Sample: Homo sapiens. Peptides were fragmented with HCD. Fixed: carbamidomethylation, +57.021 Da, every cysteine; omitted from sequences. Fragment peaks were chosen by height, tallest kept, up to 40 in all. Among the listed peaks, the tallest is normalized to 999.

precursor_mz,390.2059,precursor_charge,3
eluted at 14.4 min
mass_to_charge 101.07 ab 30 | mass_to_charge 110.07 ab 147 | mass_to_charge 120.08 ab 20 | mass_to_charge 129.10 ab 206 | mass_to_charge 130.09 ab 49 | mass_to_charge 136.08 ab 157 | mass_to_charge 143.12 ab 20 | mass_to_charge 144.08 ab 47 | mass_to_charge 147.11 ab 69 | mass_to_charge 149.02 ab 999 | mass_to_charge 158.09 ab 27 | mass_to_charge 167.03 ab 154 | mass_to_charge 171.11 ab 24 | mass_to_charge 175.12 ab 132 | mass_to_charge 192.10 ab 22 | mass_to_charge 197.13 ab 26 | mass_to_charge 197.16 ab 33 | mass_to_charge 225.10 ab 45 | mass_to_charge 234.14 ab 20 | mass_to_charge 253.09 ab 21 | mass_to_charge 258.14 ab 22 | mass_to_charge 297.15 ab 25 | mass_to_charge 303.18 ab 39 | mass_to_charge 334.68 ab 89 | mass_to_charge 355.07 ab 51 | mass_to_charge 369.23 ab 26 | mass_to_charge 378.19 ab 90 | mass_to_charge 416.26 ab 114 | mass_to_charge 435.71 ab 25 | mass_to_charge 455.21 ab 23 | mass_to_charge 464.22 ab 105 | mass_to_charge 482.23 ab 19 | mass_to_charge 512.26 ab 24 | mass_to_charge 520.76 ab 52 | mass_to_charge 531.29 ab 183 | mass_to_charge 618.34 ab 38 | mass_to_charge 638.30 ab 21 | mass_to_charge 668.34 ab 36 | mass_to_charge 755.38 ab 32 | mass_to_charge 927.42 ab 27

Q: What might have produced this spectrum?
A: KLGDSHDLQR
Confidence in the match: near certain, 99%

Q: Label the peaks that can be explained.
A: 101.07 -> imm(Q), 110.07 -> imm(H), 158.09 -> y1-NH3, 175.12 -> y1, 303.18 -> y2, 334.68 -> y5 2+, 378.19 -> y6 2+, 416.26 -> y3, 435.71 -> y7 2+, 455.21 -> y8-H2O 2+, 464.22 -> y8 2+, 520.76 -> y9 2+, 531.29 -> y4, 668.34 -> y5, 755.38 -> y6, 927.42 -> y8